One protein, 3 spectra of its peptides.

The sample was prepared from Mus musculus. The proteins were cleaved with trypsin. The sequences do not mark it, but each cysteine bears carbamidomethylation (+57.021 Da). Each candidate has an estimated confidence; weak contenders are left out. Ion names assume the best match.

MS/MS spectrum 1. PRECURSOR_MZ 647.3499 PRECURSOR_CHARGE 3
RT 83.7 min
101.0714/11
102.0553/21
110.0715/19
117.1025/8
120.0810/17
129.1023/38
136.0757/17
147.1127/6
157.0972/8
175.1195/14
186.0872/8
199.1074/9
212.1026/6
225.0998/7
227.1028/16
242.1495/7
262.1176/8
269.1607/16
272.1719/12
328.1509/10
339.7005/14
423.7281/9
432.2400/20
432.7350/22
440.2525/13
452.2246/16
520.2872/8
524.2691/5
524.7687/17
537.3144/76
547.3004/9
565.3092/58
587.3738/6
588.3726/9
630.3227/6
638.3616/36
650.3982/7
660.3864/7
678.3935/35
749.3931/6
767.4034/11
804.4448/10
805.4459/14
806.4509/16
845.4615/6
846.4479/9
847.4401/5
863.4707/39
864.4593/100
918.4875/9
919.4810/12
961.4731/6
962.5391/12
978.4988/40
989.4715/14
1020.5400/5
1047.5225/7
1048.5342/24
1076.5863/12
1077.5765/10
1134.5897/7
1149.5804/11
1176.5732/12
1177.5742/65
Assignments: 101.0714: immonium Q, 102.0553: immonium E, 110.0715: immonium H, 129.1023: VG-CO internal, 157.0972: VG internal, 175.1195: y1, 186.0872: QG internal, 199.1074: TP internal, 212.1026: NP internal, 225.0998: b2, 227.1028: PE internal, 242.1495: LQ internal, 269.1607: y5++, 272.1719: y2, 328.1509: PET internal, 339.7005: b7++, 423.7281: b9-NH3++, 432.2400: b9++, 432.7350: y8++, 452.2246: b5, 520.2872: y5-NH3, 537.3144: y5, 547.3004: b6-H2O, 565.3092: b6, 638.3616: y6, 650.3982: a7, 660.3864: b7-H2O, 678.3935: b7, 749.3931: y7-H2O, 767.4034: y7, 806.4509: b8, 845.4615: b9-H2O, 846.4479: b9-NH3, 863.4707: b9, 864.4593: y8, 961.4731: y9-NH3, 962.5391: b10, 978.4988: y9, 1076.5863: b11, 1077.5765: y10, 1134.5897: y11
Peptide candidates:
* HSVGALLQGVNPETPPAPR, 0.99

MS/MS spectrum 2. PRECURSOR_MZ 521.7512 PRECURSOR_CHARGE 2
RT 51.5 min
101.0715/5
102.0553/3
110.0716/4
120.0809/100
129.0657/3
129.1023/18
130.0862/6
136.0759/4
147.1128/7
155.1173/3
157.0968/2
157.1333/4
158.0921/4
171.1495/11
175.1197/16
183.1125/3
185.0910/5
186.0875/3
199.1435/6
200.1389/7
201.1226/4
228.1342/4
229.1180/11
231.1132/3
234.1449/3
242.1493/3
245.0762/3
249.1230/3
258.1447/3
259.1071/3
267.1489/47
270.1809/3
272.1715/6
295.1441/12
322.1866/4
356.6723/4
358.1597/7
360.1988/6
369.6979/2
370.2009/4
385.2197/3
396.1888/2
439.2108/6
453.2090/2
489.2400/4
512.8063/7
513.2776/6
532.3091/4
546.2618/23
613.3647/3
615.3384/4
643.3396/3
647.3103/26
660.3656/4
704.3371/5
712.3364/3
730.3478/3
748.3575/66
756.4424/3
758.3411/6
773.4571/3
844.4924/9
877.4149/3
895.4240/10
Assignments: 102.0553: immonium E, 120.0809: immonium F, 158.0921: y1-NH3, 175.1197: y1, 186.0875: NA internal, 231.1132: FT-H2O internal, 249.1230: FT internal, 267.1489: a2, 295.1441: b2, 360.1988: y3, 396.1888: b3, 439.2108: y8-H2O++, 489.2400: y4, 546.2618: y5, 647.3103: y6, 730.3478: y7-H2O, 748.3575: y7, 877.4149: y8-H2O, 895.4240: y8
Peptide candidates:
* FFTTGENAR, 0.99
Apparently also in the isolation window: VVAIQGVQTK, 2+, precursor 521.82. Ions: 147.1128: y1, 199.1435: b2, 270.1809: b3, 532.3091: y5, 660.3656: y6, 844.4924: y8

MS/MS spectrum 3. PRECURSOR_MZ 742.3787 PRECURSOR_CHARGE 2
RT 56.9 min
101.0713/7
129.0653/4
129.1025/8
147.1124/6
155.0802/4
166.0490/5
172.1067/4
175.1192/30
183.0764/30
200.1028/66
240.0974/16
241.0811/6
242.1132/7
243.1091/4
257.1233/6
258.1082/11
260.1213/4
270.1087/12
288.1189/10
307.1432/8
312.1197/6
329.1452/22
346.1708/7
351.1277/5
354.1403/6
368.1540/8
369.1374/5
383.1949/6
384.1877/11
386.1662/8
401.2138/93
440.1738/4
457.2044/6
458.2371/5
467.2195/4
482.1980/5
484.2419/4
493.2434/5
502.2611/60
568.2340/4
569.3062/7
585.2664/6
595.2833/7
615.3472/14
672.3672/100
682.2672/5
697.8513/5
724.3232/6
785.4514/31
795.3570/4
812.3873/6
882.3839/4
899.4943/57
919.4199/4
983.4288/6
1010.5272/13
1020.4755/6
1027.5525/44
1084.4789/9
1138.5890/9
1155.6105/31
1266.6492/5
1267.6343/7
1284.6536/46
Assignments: 101.0713: immonium Q, 172.1067: a2, 175.1192: y1, 183.0764: b2-NH3, 200.1028: b2, 240.0974: QE-H2O internal, 243.1091: QN internal, 257.1233: QQ internal, 258.1082: QE internal, 312.1197: b3-NH3, 329.1452: b3, 368.1540: QEQ-H2O internal, 384.1877: y3-NH3, 386.1662: QEQ internal, 401.2138: y3, 440.1738: b4-NH3, 457.2044: b4, 502.2611: y4, 568.2340: b5-NH3, 569.3062: y10-H2O++, 585.2664: b5, 615.3472: y5, 672.3672: y6, 697.8513: y12-H2O++, 785.4514: y7, 795.3570: b7-NH3, 812.3873: b7, 899.4943: y8, 1010.5272: y9-NH3, 1027.5525: y9, 1138.5890: y10-NH3, 1155.6105: y10, 1266.6492: y11-H2O, 1267.6343: y11-NH3, 1284.6536: y11
Peptide candidates:
* AQEQQNLGLTPER, 0.99

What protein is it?
Voltage-dependent calcium channel gamma-6 subunit (Cacng6, Q8VHW3).

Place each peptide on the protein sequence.
AQEQQNLGLTPER (23-35), FFTTGENAR (119-127), HSVGALLQGVNPETPPAPR (194-212).

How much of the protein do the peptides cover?
Sequence coverage: 41/260 residues, 16%.